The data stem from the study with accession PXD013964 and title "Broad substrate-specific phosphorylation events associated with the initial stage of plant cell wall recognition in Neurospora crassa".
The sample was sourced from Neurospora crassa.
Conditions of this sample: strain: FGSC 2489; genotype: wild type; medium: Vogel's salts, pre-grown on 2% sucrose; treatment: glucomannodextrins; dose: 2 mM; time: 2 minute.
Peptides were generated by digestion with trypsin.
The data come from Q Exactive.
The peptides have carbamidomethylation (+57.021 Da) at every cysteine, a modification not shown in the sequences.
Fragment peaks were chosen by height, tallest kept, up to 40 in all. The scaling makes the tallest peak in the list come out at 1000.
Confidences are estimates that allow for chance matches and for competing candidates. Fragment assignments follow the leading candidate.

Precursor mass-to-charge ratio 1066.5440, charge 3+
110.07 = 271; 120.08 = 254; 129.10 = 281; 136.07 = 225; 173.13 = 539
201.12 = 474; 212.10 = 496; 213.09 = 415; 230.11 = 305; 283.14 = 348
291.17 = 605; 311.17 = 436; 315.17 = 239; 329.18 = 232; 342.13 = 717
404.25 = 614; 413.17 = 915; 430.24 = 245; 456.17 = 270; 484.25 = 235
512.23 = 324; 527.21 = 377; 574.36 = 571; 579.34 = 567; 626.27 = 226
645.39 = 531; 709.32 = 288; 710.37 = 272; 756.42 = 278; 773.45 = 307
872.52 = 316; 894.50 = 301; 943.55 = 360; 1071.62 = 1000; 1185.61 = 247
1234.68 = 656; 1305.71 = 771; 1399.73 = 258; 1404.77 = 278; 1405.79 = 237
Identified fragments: 110.07 (Imm-H); 120.08 (Imm-F); 212.10 (b3-H2O); 230.11 (b3); 311.17 (b4-H2O); 329.18 (b4); 430.24 (y4); 484.25 (y5-NH3); 1399.73 (y25^2+)
Sequences that fit: {"AASVAPLLNFHGGGHLNHTLFWENLAPASR": "uncertain, 60%"}